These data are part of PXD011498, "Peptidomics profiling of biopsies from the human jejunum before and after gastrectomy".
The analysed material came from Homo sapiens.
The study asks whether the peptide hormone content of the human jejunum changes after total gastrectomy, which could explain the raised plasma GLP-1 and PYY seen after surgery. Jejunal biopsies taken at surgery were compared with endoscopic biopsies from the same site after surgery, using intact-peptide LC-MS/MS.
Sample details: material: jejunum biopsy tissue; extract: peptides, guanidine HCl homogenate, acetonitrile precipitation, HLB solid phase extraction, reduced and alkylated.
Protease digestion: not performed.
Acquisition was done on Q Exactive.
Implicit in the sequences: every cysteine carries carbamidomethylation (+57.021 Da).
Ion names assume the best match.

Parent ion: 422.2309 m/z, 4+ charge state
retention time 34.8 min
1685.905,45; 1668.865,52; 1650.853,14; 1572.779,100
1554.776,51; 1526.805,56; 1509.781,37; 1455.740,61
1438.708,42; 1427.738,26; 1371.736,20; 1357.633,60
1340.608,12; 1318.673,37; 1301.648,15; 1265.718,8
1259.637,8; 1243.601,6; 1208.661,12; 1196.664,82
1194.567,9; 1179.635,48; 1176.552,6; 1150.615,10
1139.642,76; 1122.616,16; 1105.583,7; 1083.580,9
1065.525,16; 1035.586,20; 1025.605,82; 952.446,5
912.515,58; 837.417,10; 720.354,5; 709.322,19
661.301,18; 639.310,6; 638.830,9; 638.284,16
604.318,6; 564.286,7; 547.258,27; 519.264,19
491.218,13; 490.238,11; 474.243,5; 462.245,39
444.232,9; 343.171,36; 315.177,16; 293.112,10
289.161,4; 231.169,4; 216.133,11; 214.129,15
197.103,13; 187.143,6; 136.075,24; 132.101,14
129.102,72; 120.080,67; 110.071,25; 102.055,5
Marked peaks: 132.101 is y1 +I | 231.169 is y2 +V | 912.515 is y7 | 1025.605 is y8 +L | 1139.642 is y9 +N | 1196.664 is y10 +G | 214.129 is b2 +GR | 343.171 is b3 +E | 490.238 is b4 +F | 547.258 is b5 +G | 661.301 is b6 +N | 1318.673 is b11 | 1455.740 is b12 +H | 1122.616 is y9-NH3 | 1179.635 is y10-NH3 | 197.103 is b2-NH3 | 1301.648 is b11-NH3 | 1438.708 is b12-NH3 | 315.177 is a3 | 462.245 is a4 | 519.264 is a5 | 1427.738 is a12 | 102.055 is imm(E) | 110.071 is imm(H) | 120.080 is imm(F)
Best candidate: GREFGNLTRMRHVI
ID confidence: confident, 99%
Runners-up: -
Mods: none | Calculated mass: 1684.8944 Da | Intensity explained: 52% | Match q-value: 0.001 | Protein match: Cytochrome b-c1 complex subunit 8 (UQCRQ, O14949) | Residues: 2-15 | Protein's organism: Homo sapiens | Observed mass: 1684.894 Da | Order taken from the database: G1-R2, T8-R11